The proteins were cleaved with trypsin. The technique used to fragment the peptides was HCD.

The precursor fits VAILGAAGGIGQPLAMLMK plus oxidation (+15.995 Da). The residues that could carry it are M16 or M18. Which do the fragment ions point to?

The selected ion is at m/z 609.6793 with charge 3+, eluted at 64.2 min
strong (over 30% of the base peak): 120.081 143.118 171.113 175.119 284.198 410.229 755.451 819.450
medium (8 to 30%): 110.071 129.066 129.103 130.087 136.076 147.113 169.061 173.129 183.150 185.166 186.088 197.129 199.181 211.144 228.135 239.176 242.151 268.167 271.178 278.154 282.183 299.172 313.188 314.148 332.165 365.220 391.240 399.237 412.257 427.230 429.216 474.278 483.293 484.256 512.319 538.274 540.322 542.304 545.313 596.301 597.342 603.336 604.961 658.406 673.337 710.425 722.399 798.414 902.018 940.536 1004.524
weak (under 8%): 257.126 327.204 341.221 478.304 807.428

Ion(s) y2 at 278.154 and y3 at 391.240: match for M16, no match for M18. Assigned site M16: VAILGAAGGIGQPLAM[+15.9949]LMK.

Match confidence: 99%
Marked peaks: 147.113: y1, 278.154: y2, 391.240: y3, 538.274: y4, 722.399: y6, 819.450: y7, 410.229: y7²⁺, 1004.524: y9, 171.113: b2, 284.198: b3, 710.425: b9, 129.103: y1-H2O, 130.087: y1-NH3, 474.278: y4-CH4SO, 545.313: y5-CH4SO, 755.451: y7-CH4SO, 940.536: y9-CH4SO, 143.118: a2, 186.088: int. AGG, 228.135: int. GGI, 242.151: int. LGA, 257.126: int. GAAG, 282.183: int. PLA, 299.172: int. IGQ, 313.188: int. LGAA, 332.165: int. LAM[+15.9949], 429.216: int. PLAM[+15.9949], 542.304: int. PLAM[+15.9949]L